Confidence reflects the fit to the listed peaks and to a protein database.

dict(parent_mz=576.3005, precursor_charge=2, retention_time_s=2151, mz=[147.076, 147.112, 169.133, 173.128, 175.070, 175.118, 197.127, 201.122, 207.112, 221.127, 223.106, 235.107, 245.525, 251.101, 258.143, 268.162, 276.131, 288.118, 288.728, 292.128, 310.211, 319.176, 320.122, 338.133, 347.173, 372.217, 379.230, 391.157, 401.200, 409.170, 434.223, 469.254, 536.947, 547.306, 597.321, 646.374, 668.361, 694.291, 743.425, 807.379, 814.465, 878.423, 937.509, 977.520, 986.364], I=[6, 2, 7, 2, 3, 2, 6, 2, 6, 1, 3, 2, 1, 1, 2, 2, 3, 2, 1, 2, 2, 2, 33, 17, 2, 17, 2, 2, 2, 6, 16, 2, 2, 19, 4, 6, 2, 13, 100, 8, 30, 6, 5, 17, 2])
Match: SSYAPVISAEK [99%]
Mods: none
Formula: C51H82N12O18
Calculated mass: 1150.5870 Da
Precursor error: -0.5 ppm
Explained intensity: 85%
Bond coverage: 7 of 10
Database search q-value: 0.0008
Precursor neutral mass: 1150.586 Da
Order taken from the database: S8-E10
Explained peaks:
147.112 y1
434.223 y4
547.306 y5
646.374 y6
743.425 y7
372.217 y7^2+
814.465 y8
977.520 y9
175.070 b2
338.133 b3
409.170 b4
258.143 y2-18
320.122 b3-18
391.157 b4-18
147.076 a2
169.133 int PV-28
173.128 int IS-28
197.127 int PV
201.122 int IS
207.112 int YA-28
223.106 int SY-28
235.107 int YA
251.101 int SY
268.162 int APV
288.118 int SAE
310.211 int PVI
401.200 int ISAE
597.321 int PVISAE

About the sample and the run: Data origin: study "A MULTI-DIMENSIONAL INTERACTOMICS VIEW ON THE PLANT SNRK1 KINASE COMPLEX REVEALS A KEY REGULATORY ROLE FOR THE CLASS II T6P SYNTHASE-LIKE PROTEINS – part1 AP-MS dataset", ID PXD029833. The sample was taken from Arabidopsis thaliana. Cleavage enzyme: trypsin.